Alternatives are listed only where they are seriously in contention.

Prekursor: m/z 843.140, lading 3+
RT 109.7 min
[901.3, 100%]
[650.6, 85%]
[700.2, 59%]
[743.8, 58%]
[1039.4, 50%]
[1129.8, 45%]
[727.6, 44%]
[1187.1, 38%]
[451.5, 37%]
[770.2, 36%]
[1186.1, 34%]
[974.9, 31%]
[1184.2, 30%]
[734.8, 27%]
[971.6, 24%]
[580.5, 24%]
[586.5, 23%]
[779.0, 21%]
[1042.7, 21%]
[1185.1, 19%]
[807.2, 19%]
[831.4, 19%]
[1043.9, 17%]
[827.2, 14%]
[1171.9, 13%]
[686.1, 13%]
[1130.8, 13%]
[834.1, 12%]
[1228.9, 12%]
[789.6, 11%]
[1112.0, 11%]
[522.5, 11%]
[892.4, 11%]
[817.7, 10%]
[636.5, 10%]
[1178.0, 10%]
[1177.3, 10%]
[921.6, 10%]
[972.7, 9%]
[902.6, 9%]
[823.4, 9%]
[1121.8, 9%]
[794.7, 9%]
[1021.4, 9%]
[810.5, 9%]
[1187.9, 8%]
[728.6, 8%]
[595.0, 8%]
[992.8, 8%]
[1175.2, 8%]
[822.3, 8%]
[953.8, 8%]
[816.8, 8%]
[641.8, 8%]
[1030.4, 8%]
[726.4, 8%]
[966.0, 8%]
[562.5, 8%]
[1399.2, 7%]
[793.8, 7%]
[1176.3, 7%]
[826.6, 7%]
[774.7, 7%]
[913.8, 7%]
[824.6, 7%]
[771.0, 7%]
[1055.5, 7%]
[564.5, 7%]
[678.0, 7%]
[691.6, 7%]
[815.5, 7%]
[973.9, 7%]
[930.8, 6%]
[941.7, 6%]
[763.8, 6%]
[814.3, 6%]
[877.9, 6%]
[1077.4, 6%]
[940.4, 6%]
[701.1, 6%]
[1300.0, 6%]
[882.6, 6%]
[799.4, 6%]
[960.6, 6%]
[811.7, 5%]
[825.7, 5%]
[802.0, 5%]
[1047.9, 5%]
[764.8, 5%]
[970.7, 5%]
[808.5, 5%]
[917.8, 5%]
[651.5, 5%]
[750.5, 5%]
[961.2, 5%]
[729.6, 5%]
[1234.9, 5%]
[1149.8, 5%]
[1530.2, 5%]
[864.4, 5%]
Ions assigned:
451.5 y1 +K(tmtpro)
580.5 y2 +E
727.6 y3 +F
971.6 y5 +ED
1042.7 y6 +A
1129.8 y7 +S
1228.9 y8 +V
817.7 b4
930.8 b5 +L
1171.9 b7 +LQ
586.5 b7++
1300.0 b8 +Q
650.6 b8++
700.2 b9++ +V
743.8 b10++ +S
779.0 b11++ +A
901.3 b13++ +ED
974.9 b14++ +F
1039.4 b15++ +E
562.5 y2-H2O
770.2 b11-H2O++
892.4 b13-H2O++
734.8 b10-H2O++ or y10-NH3++
728.6 y3 13C
972.7 y5 13C
1130.8 y7 13C
Interpretation: (tmtpro)-RLENLLQQVSAEDFEK(tmtpro) - 99%
PTMs: a TMTpro tag on the N-terminus and a TMTpro tag on K16 | Chemical formula: C99[13C]14H185N25[15N]4O35 | Theoretical neutral mass: 2526.3939 Da | Matched intensity: 54% | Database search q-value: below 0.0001 | From protein: Dedicator of cytokinesis protein 8 (DOCK8, Q8NF50) | Location: 209-224 | Stretches of unproven order: R1-N4, L6-Q7, E12-D13

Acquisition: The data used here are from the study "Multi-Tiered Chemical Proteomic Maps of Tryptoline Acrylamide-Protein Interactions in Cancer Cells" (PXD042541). The sample originates from Homo sapiens. The proteins had been digested by trypsin. MS/MS fragmentation: CID. Fragment m/z values are accurate only to about 0.5.